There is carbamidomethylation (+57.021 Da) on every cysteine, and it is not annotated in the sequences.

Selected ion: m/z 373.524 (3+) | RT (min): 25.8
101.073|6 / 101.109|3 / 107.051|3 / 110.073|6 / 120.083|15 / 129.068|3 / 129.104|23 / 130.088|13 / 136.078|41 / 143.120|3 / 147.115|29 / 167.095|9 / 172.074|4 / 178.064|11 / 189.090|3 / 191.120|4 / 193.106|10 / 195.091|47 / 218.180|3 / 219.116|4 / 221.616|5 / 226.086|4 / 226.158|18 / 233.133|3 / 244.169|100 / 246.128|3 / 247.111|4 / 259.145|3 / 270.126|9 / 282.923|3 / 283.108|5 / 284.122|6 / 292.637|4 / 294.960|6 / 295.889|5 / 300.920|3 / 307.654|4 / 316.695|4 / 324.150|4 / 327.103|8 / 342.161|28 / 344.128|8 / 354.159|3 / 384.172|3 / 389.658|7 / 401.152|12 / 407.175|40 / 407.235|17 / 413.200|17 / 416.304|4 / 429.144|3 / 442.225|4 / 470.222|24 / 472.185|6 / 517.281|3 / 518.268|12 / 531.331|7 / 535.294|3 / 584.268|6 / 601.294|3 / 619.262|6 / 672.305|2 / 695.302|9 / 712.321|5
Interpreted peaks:
- 147.115: y1 +K
- 244.169: y2 +P
- 407.235: y3 +Y
- 535.294: y4 +Q
- 195.091: b2 +GH
- 342.161: b3 +F
- 413.200: b4 +A
- 470.222: b5 +G
- 584.268: b6 +N
- 292.637: b6++
- 712.321: b7 +Q
- 129.104: y1-H2O
- 130.088: y1-NH3
- 226.158: y2-H2O
- 517.281: y4-H2O
- 518.268: y4-NH3
- 324.150: b3-H2O
- 284.122: b6-NH3++
- 695.302: b7-NH3
- 167.095: a2
- 442.225: a5
- 129.068: internal AG
- 172.074: internal GN
- 191.120: internal FA-CO
- 219.116: internal FA
- 101.073: immonium Q
- 101.109: immonium K
- 110.073: immonium H
- 120.083: immonium F
- 136.078: immonium Y
Sequences that fit: {"GHFAGNQYPK": 0.99}
Mods: none
Monoisotopic mass: 1117.5305 Da
Cleavages seen: 8 of 9
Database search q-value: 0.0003

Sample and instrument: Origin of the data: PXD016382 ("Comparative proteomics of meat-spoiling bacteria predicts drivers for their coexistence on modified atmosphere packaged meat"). Digested with trypsin. Peptides were fragmented with HCD and the spectra were recorded on Q Exactive HF-X.